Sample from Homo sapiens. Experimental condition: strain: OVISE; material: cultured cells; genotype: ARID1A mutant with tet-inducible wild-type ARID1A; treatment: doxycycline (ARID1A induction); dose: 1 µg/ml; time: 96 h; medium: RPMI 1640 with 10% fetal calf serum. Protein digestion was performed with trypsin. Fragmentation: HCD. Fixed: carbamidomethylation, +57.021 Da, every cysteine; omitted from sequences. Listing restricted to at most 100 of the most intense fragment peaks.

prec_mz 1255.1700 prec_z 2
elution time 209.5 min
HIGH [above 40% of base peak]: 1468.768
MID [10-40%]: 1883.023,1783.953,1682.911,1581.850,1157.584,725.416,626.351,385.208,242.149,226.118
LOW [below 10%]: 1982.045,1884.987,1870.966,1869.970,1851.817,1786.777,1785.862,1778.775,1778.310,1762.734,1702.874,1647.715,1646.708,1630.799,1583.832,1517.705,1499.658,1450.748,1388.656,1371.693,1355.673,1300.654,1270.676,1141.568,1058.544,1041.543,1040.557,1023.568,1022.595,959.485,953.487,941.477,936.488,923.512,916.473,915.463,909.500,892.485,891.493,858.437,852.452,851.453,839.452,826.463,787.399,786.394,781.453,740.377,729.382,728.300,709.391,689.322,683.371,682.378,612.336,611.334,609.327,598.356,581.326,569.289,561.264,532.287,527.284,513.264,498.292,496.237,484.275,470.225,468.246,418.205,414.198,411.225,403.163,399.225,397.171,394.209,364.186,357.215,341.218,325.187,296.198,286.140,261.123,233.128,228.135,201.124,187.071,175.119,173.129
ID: LQVGEVVTTIPTIGFNVETVTYK as its M+1 isotope
ID confidence: probable, 90%
Next best: none
Modifications: none | Elemental formula: C115H186N26O36 | Explained intensity: 58% | Cleavages seen: 16 of 22 | Measured neutral mass: 2508.325 Da (M+1 peak) | Order not fixed by the main ion series: L1-Q2, G4-E5, G14-F15, T19-V20, T21-K23
Fragment ions: 1468.77 [y13] | 1783.95 [y16] | 1157.58 [y10] | 242.15 [b2] | 1581.85 [y14] | 1883.02 [y17] | 626.35 [b6] | 725.42 [b7] | 385.21 [int VGEV] | 1682.91 [y15] | 173.13 [int VT-CO] | 286.14 [int VGE] | 527.28 [b5] | 201.12 [int VT] | 1022.60 [b10-H2O] | 341.22 [b3] | 740.38 [y6] | 411.23 [y3] | 1450.75 [y13-H2O] | 953.49 [y8] | 909.50 [b9-H2O] | 598.36 [a6] | 612.34 [y5 13C] | 611.33 [y5] | 839.45 [y7] | 609.33 [b6-NH3] | 1023.57 [b10-NH3] | 892.49 [y16²⁺] | 1982.05 [y18] | 414.20 [int QVGE] | 418.21 [int GFNV] | 1371.69 [y12] | 228.14 [int QV] | 364.19 [int VTY] | 1270.68 [y11] | 826.46 [b8] | 187.07 [int GE]